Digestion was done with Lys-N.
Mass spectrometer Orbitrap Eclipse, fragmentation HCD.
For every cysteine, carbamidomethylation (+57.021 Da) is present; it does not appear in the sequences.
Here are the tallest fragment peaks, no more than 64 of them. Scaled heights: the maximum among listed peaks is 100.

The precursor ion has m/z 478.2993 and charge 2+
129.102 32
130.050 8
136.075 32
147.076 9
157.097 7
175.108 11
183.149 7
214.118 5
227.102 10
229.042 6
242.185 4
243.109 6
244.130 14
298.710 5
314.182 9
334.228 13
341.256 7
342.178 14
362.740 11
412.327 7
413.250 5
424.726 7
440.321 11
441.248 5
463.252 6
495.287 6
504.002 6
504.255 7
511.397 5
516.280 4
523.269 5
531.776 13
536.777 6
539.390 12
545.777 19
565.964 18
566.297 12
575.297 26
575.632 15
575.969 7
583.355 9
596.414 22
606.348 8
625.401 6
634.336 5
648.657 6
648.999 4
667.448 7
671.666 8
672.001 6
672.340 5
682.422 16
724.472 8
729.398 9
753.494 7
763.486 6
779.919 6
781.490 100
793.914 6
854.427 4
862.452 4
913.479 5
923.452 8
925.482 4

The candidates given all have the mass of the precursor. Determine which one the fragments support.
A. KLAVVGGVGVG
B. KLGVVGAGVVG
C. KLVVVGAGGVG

Select C (KLVVVGAGGVG).

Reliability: very strong
Peaks accounted for: 157.10: y_2-H2O; 175.11: y_2; 214.12: y_3-H2O; 242.19: b_2; 243.11: int GAGG; 298.71: b_6^2; 334.23: b_7^2; 341.26: b_3; 362.74: b_8^2; 412.33: a_4; 440.32: b_4; 511.40: a_5; 516.28: y_7; 539.39: b_5; 596.41: b_6; 667.45: b_7; 724.47: b_8; 753.49: a_9; 763.49: b_9-H2O; 781.49: b_9